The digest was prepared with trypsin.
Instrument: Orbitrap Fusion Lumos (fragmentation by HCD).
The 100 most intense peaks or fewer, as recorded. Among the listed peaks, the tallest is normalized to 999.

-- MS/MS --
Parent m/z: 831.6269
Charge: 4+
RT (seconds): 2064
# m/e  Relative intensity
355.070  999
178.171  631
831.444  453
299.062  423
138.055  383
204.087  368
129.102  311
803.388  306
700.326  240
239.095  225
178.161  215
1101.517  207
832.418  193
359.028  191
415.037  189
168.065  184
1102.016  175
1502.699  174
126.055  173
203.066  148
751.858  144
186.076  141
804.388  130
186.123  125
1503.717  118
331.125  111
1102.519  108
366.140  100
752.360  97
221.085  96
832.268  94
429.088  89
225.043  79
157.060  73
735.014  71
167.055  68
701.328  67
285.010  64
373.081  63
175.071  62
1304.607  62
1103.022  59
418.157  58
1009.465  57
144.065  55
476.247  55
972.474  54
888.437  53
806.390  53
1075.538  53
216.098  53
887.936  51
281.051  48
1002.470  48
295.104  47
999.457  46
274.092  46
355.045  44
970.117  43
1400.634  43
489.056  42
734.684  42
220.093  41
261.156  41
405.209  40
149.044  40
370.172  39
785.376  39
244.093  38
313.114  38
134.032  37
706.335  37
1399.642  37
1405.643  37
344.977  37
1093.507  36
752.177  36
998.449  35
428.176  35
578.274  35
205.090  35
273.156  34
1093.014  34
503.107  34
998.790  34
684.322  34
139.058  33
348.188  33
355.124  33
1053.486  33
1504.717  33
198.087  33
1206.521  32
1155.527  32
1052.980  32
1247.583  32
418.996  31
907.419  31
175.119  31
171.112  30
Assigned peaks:
- y2, 261.156
- y3, 348.188
- y4, 405.209
- y5, 476.247
- y7, 706.335
- y8, 803.388
- y11, 1075.538
- y13, 1247.583
- y14, 1304.607
- y15, 1405.643
- y16, 1502.699
- y16^2, 751.858
- y19^2, 887.936
- y22^2, 1002.470
- y23^2, 1052.980
- y24^2, 1101.517
- y24^3, 734.684
- y32^3, 998.449
- b2, 203.066
- b3, 331.125
- b4, 418.157
- y1-H2O, 129.102
- y8-H2O, 785.376
- y24-NH3^2, 1093.014
- b3-H2O, 313.114
- a2, 175.071
- internal-TGG-H2O, 198.087
- internal-TGG, 216.098
- internal-SGK, 273.156
- internal-PTGGN[+0.9840], 428.176
- y24^3 M+1, 735.014
- y16^2 M+1, 752.360
- y8 M+1, 804.388
- y19^2 M+1, 888.437
- y32^3 M+1, 998.790
- y23^2 M+1, 1053.486
- y24-NH3^2 M+1, 1093.507
- y24^2 M+1, 1102.016
- y24^2 M+2, 1102.519
- y24^2 M+3, 1103.022
Potential peptides: {"SDQSSTEDSGKPTGGN[+0.9840]SGKPTGGDSGKPTEAGSNK": 0.95}
Elemental formula: C130H211N41O61
Precursor mass error: +3.5 ppm
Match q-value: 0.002
Source protein: Trans-Golgi network integral membrane protein 1 (Tgoln1, Q62313)
Location: 126-160
Taxon: Mus musculus
Observed mass: 3322.478 Da